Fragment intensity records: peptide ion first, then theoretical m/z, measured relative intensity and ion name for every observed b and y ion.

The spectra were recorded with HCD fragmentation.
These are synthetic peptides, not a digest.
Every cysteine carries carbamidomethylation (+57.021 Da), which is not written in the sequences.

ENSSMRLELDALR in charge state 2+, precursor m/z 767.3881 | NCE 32
175.119	699	y1+
244.093	50	b2+
288.203	50	y2+
359.240	999	y3+
474.267	50	y4+
587.351	200	y5+
645.845	40	y11++
702.867	390	y12++
705.298	40	b6+
716.394	120	y6+
829.478	250	y7+
947.425	190	b8+
1175.536	689	b10+
1246.573	180	b11+
1359.657	110	b12+

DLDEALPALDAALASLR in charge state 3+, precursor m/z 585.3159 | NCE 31
175.119	220	y1+
229.118	340	b2+
280.182	50	y5++
288.203	130	y2+
344.145	200	b3+
375.235	40	y3+
446.272	999	y4+
473.188	80	b4+
544.225	360	b5+
549.319	380	y11++
559.356	839	y5+
605.861	50	y12++
630.393	529	y6+
657.309	290	b6+
701.430	270	y7+
816.457	440	y8+
825.399	130	b8+
1000.579	90	y10+
1097.631	350	y11+

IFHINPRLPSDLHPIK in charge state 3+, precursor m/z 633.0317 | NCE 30
147.113	235	y1+
260.197	73	y2+
261.160	147	b2+
357.250	778	y3+
398.219	587	b3+
439.753	59	b7++
494.309	15	y4+
511.303	73	b4+
607.393	220	y5+
625.346	73	b5+
636.875	206	y11++
645.851	176	b11++
693.896	573	y12++
702.393	118	b12++
750.438	999	y13++
770.923	294	b13++
818.968	984	y14++
875.991	15	b15++
892.502	191	y15++
906.504	73	y8+
1290.695	59	b11+
1403.779	88	b12+

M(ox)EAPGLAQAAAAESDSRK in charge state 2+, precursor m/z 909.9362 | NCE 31
147.113	20	y1+
277.085	539	b2+
348.122	729	b3+
390.246	290	y3+
502.197	40	b5+
505.273	30	y4+
592.305	140	y5+
602.799	40	y12++
615.281	80	b6+
686.318	80	b7+
687.852	30	y14++
721.348	100	y6+
736.379	999	y15++
771.897	310	y16++
792.385	240	y7+
814.376	40	b8+
863.422	270	y8+
885.413	40	b9+
934.459	340	y9+
956.451	30	b10+
1005.496	420	y10+
1098.525	20	b12+
1133.555	350	y11+
1204.592	490	y12+
1314.599	30	b14+
1317.676	100	y13+
1374.697	130	y14+
1471.750	889	y15+
1542.787	80	y16+
1671.830	20	y17+

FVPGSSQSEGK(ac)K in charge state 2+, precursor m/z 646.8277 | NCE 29
147.113	20	y1+
247.144	40	b2+
374.240	20	y3+
503.282	10	y4+
523.759	999	y10++
590.314	30	y5+
718.373	10	y6+
805.405	20	y7+
892.437	30	y8+
949.458	70	y9+
1046.511	190	y10+

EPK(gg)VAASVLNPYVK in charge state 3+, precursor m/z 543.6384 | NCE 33
147.113	110	y1+
246.181	140	y2+
253.652	30	y4++
367.216	30	y6++
409.245	100	y3+
469.241	20	b3+
505.287	30	b9++
506.297	979	y4+
568.309	20	b4+
620.340	679	y5+
639.346	20	b5+
692.367	160	b12++
710.383	50	b6+
733.424	999	y6+
797.415	100	b7+
832.493	180	y7+
896.484	80	b8+
919.525	200	y8+
990.562	50	y9+

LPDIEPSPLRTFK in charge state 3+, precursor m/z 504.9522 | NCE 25
147.113	81	y1+
211.144	108	b2+
326.171	108	b3+
381.237	135	y6++
439.255	54	b4+
473.279	432	y8++
537.801	135	y9++
568.298	135	b5+
594.343	216	y10++
651.856	648	y11++
664.414	27	y5+
700.383	999	y12++
761.467	162	y6+
945.552	216	y8+